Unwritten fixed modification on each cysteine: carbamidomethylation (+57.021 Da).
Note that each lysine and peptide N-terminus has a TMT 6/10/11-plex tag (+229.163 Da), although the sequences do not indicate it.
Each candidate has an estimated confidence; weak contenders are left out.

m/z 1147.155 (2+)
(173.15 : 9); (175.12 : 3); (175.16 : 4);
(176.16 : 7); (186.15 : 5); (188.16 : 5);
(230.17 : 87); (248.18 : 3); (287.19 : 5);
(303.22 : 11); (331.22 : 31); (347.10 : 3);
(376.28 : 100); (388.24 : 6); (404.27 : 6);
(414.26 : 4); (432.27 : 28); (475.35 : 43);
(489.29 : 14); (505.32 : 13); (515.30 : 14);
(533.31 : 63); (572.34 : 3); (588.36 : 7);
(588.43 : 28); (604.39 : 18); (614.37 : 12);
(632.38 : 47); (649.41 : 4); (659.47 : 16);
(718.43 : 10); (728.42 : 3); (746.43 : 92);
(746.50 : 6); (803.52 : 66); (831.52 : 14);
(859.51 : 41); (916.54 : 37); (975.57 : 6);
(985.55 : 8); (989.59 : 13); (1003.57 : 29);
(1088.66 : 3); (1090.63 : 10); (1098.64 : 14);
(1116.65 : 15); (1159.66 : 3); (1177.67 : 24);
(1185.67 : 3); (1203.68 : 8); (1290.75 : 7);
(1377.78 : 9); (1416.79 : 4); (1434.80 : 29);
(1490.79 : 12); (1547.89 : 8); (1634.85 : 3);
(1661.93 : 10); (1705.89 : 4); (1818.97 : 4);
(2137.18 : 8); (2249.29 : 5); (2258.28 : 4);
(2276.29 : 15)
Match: TTTVNIGSISTADGSALVK - secure
Mods: only the fixed ones
Elemental formula: C93[13C]8H175N23[15N]2O34
Backbone bonds with an ion: 17 of 18
Source protein: Exosome complex component RRP43 (EXOSC8, Q96B26)
Taxon: Homo sapiens
Precursor neutral mass: 2292.295 Da
Order not fixed by the main ion series: A12-D13
What each peak is: 376.28 = y1 +K | 475.35 = y2 +V | 588.43 = y3 +L | 659.47 = y4 +A | 746.50 = y5 +S | 803.52 = y6 +G | 989.59 = y8 +AD | 1090.63 = y9 +T | 1177.67 = y10 +S | 1290.75 = y11 +I | 1377.78 = y12 +S | 1434.80 = y13 +G | 1547.89 = y14 +I | 1661.93 = y15 +N | 331.22 = b1 +T | 432.27 = b2 +T | 533.31 = b3 +T | 632.38 = b4 +V | 746.43 = b5 +N | 859.51 = b6 +I | 916.54 = b7 +G | 1003.57 = b8 +S | 1116.65 = b9 +I | 1203.68 = b10 +S | 1490.79 = b13 +TAD | 1634.85 = b15 +GS | 1705.89 = b16 +A | 1818.97 = b17 +L | 1159.66 = y10-H2O | 1416.79 = y13-H2O | 414.26 = b2-H2O | 515.30 = b3-H2O | 614.37 = b4-H2O | 728.42 = b5-H2O | 985.55 = b8-H2O | 1098.64 = b9-H2O | 1185.67 = b10-H2O | 303.22 = a1 | 404.27 = a2 | 505.32 = a3 | 604.39 = a4 | 718.43 = a5 | 831.52 = a6 | 975.57 = a8 | 1088.66 = a9 | 230.17 = whole tag

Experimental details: The sample material stems from Homo sapiens. Conditions of this sample: strain: iPSC line with NKX2-1 GFP and SFTPC tdTomato reporters; material: iPSC-derived alveolar epithelial type 2 cells; genotype: doxycycline-inducible KRAS G12D in AAVS1; extract: whole proteome; tmt mix: doxycycline vs vehicle. The proteins had been digested by trypsin. The peptides were measured on Q Exactive HF-X. The software merged each recognised isotope cluster into one peak at charge 1.